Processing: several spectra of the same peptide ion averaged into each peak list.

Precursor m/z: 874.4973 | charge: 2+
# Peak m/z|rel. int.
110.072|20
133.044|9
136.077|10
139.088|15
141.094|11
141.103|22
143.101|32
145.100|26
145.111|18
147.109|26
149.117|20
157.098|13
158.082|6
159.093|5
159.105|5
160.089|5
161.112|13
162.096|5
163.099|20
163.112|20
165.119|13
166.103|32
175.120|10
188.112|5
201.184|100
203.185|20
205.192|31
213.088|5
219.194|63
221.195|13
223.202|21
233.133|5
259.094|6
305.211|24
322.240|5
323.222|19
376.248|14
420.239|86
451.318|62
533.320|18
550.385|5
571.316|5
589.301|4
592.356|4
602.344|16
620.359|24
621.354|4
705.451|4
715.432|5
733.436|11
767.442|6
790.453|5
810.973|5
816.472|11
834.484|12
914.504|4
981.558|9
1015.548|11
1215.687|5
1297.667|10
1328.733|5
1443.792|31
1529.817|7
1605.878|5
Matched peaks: 451.318 -> y1 +K[+304.2054], 550.385 -> y2 +V, 767.442 -> y4 +C[+57.0215]G, 914.504 -> y5 +F, 1015.548 -> y6 +T, 1215.687 -> y8 +SI, 1328.733 -> y9 +L, 420.239 -> b1 +[+304.2054]-D, 533.320 -> b2 +L, 620.359 -> b3 +S, 733.436 -> b4 +I, 834.484 -> b5 +T, 981.558 -> b6 +F, 1297.667 -> b9 +C[+57.0215]GV, 602.344 -> b3-H2O, 715.432 -> b4-H2O, 816.472 -> b5-H2O, 592.356 -> a3, 705.451 -> a4, 133.044 -> C(cam) immonium, 305.211 -> cleaved tag, 621.354 -> b3 M+1
Candidate: [+304.2054]-DLSITFC[+57.0215]GVK[+304.2054], 99%
Modified residues: an iTRAQ 8-plex tag on the N-terminus, carbamidomethylation on C7 and an iTRAQ 8-plex tag on K10 | Calculated monoisotopic mass: 1746.9800 Da | Matched intensity: 32% | From protein: NAD-dependent dihydropyrimidine dehydrogenase subunit PreA (preA, P25889)

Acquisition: The biological material was derived from Escherichia coli. For these spectra the fragmentation method was HCD.